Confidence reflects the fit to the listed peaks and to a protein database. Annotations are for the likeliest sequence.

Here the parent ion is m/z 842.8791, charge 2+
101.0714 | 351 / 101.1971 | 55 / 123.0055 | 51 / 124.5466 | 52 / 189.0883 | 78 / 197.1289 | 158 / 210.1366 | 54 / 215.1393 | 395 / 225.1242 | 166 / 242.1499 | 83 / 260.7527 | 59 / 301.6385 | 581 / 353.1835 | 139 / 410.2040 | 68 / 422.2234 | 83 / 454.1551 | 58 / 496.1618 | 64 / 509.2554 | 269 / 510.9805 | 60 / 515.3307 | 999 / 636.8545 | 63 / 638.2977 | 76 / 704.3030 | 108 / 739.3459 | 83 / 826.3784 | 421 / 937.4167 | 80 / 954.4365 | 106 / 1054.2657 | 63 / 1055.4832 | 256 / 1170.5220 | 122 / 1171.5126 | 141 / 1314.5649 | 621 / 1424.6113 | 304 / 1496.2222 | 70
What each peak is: imm(Q) (101.0714), int. ST (189.0883), a2+ (215.1393), b2-H2O+ (225.1242), int. IQ (242.1499), b3-H2O+ (353.1835), b4-H2O+ (410.2040), y4+ (422.2234), y5+ (509.2554), y6+ (638.2977), y7+ (739.3459), y8+ (826.3784), y9-NH3+ (937.4167), y9+ (954.4365), y10+ (1055.4832), y13+ (1314.5649), y14-H2O+ (1424.6113)
Call: EIQGSDTQSTESSTSK (secure)
Mods: none | Molecular formula: C65H109N19O33 | Precursor error: +0.1 ppm | Share of listed intensity explained: 56% | Bonds covered: 8 of 15

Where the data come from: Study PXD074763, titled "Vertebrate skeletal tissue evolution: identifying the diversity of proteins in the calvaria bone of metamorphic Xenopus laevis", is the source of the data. Taxonomy: Xenopus laevis. Conditions of this sample: material: calvaria bone (frontoparietal); time: stage NF60 (metamorphic tadpole). Digestion was done with trypsin. Instrument = Q Exactive HF-X. Peaks come from MaxQuant's processed lists, in which most multiply charged fragments are given as 1+.